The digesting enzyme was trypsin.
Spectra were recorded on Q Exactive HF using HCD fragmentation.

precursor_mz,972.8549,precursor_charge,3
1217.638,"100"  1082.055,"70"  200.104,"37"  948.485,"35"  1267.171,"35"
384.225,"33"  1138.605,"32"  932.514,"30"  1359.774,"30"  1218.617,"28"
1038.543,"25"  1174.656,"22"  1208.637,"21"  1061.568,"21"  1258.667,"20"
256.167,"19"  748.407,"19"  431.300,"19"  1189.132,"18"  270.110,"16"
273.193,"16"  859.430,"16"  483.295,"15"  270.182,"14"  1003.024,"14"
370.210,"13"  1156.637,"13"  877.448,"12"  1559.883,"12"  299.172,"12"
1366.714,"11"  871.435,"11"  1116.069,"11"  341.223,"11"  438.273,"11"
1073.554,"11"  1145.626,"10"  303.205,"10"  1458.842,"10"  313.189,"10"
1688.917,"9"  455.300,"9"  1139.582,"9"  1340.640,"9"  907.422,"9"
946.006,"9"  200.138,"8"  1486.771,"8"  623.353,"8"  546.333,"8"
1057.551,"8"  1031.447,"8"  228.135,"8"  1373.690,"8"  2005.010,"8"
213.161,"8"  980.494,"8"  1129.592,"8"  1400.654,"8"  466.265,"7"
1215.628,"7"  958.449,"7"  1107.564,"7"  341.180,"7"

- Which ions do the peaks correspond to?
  [(303.21, "y(3)+"), (431.30, "y(4)+"), (546.33, "y(5)+"), (748.41, "y(7)+"), (877.45, "y(8)+"), (948.49, "y(9)+"), (1061.57, "y(10)+"), (1174.66, "y(11)+"), (1359.77, "y(13)+"), (1458.84, "y(14)+"), (1559.88, "y(15)+"), (1688.92, "y(16)+"), (946.01, "y(18)++"), (1003.02, "y(19)++"), (1038.54, "y(20)++"), (1082.06, "y(21)++"), (1138.61, "y(22)++"), (1189.13, "y(23)++"), (1217.64, "y(24)++"), (1267.17, "y(25)++"), (1366.71, "y(27)++"), (256.17, "b(3)+"), (384.23, "b(4)+"), (483.30, "b(5)+"), (859.43, "y(8)-H2O+"), (1156.64, "y(11)-H2O+"), (1073.55, "y(21)-NH3++"), (1129.59, "y(22)-H2O++"), (1208.64, "y(24)-H2O++"), (1258.67, "y(25)-NH3++"), (466.27, "b(5)-NH3+"), (623.35, "b(7)-H2O+"), (1340.64, "b(14)-NH3+"), (455.30, "a(5)+"), (200.10, "int. AQ"), (200.14, "int. QV-CO"), (228.14, "int. QV"), (299.17, "int. AQV"), (313.19, "int. IAQ")]

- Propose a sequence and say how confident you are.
  AIAQVGTISANSDETVGKLIAEAMDKVGK
P(correct): 0.99

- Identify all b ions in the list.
  b3, b4 and b5.

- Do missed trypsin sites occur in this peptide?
  Missed cleavages: 2; C-terminal to K18 and K26.